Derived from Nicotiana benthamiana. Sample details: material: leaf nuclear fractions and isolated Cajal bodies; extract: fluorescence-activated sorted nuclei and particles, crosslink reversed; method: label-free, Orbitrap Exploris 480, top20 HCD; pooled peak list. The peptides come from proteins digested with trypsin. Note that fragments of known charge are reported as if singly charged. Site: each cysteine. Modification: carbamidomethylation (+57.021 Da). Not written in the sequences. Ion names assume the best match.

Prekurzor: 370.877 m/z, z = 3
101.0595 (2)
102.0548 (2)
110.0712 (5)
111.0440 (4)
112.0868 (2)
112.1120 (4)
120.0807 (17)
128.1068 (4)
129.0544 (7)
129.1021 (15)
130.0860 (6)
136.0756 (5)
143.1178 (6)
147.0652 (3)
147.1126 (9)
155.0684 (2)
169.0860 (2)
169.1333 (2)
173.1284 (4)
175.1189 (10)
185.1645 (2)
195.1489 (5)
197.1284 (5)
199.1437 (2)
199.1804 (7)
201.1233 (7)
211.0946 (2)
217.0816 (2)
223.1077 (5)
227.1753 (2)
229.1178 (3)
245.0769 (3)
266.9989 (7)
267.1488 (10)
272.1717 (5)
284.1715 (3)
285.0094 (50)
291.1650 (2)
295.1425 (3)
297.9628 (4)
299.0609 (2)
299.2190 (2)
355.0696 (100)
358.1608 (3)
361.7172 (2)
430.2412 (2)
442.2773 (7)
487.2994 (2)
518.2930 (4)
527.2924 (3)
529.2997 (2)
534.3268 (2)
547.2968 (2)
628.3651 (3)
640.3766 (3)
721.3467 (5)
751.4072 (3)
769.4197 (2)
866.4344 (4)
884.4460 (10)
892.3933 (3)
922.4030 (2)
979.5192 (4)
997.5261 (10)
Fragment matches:
imm(E)	102.05
imm(H)	110.07
y1-18	129.10
y1-17	130.09
y1	147.11
a2	199.18
b2	227.18
y2	284.17
y4	527.29
y5	640.38
y6-18	751.41
y6	769.42
y7-18	866.43
y7	884.45
y8-18	979.52
y8	997.53
Peptide call: LLDELDKHK
How sure: very high
Mods: none | Formula: C49H83N13O16 | Theoretical neutral mass: 1109.6081 Da | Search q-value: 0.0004 | Neutral mass: 1109.609 Da | Order taken from the database: D6-K7